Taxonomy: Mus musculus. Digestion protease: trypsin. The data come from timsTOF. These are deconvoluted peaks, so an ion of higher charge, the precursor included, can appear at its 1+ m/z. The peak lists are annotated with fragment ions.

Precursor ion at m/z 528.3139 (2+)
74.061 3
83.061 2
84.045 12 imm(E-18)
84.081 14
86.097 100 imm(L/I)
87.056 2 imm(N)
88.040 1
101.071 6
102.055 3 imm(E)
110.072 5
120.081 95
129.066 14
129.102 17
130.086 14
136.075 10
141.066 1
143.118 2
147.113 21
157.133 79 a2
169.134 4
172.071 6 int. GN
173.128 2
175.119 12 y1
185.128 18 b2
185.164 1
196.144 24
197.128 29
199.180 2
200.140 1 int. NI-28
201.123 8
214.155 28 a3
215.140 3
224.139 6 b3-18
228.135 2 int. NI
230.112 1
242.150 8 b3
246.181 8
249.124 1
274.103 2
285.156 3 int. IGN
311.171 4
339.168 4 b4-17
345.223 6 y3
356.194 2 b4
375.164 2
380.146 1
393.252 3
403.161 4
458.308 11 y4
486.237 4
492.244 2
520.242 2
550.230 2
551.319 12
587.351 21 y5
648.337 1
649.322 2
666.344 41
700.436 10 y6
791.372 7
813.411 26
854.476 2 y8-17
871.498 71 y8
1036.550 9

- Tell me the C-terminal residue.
  Arginine, R.

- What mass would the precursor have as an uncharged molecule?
  1054.613 Da, which is the difference m/z − 1.00728 multiplied by 2.

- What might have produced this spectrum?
  AIGNIELGIR 99%

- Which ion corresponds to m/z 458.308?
  Ion y4 is the peak at m/z 458.308: the last 4 residues (LGIR), charge 1+.

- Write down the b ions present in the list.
  b2, b3 and b4.

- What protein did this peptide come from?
  Microtubule-associated protein 1B (Map1b, P14873), residues 55 to 64.

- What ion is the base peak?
  m/z 86.097 is labelled imm(L/I), which refers to the immonium ion of leucine or isoleucine.